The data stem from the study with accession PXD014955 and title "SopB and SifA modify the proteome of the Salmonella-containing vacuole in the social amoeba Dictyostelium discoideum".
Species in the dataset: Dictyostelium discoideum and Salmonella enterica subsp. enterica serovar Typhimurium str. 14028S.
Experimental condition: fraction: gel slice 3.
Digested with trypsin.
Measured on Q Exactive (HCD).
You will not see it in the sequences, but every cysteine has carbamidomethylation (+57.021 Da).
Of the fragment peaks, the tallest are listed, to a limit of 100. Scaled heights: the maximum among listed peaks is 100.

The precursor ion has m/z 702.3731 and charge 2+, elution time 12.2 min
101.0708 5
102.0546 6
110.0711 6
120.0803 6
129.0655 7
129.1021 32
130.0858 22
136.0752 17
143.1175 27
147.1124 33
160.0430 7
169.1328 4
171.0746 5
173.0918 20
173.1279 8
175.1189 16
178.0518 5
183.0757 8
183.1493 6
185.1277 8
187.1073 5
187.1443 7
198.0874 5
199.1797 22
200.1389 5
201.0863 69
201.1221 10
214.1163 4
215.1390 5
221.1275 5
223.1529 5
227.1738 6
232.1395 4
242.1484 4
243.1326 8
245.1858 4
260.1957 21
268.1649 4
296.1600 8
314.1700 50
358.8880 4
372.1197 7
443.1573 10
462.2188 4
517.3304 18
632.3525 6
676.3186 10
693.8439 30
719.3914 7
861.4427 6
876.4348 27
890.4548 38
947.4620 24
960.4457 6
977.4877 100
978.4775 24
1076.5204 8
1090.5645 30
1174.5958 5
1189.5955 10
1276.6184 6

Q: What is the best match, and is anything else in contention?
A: EALLSGNSDSGIIK
Probability correct: 99%

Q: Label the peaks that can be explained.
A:
ion	m/z
a1	102.0546
y1-H2O	129.1021
y1-NH3	130.0858
y1	147.1124
a2	173.0918
internal-LS-CO	173.1279
b2-H2O	183.0757
internal-AL	185.1277
internal-LL-CO	199.1797
b2	201.0863
internal-LS	201.1221
internal-LL	227.1738
y2	260.1957
b3-H2O	296.1600
b3	314.1700
y5	517.3304
y7	719.3914
y9	890.4548
y10	977.4877
y11	1090.5645

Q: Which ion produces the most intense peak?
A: Assignment for m/z 977.4877: y10, i.e. the last 10 residues (SGNSDSGIIK), charge 1+.

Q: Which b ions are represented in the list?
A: b2 and b3.